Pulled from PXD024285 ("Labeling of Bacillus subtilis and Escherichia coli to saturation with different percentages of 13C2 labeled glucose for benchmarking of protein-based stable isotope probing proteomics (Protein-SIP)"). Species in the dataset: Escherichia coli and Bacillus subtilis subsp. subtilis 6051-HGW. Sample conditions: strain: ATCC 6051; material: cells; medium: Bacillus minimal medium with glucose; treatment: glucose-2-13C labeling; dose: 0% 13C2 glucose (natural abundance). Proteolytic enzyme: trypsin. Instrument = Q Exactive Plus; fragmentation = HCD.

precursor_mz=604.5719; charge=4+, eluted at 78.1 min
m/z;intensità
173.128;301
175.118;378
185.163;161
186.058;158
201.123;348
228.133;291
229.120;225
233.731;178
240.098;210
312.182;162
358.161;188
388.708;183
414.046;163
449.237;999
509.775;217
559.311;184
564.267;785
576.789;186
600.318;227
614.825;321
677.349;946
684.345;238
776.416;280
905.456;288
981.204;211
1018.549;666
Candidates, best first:
1) QQSIKDIEEVQVLEVIDHHR: 90%
PTMs: none
Chemical formula: C104H171N31O35
Mass error: +1.3 ppm
Bond coverage: 9 of 19
From protein: Manganese-dependent inorganic pyrophosphatase (ppaC, P37487)
Taxon: Bacillus subtilis
Measured neutral mass: 2414.258 Da
Residues whose order the peaks leave open: Q1-Q11
Assigned peaks: 173.128 -> int SI-CO, 175.118 -> y1, 201.123 -> int SI, 228.133 -> int VQ, 229.120 -> int DI, 240.098 -> b2-NH3, 312.182 -> y2, 358.161 -> int DIE, 388.708 -> y6²⁺, 449.237 -> y3, 509.775 -> y8²⁺, 559.311 -> y9²⁺, 564.267 -> y4, 576.789 -> b10-H2O²⁺, 600.318 -> precursor-NH3⁴⁺, 614.825 -> y10-NH3²⁺, 677.349 -> y5, 776.416 -> y6, 905.456 -> y7, 1018.549 -> y8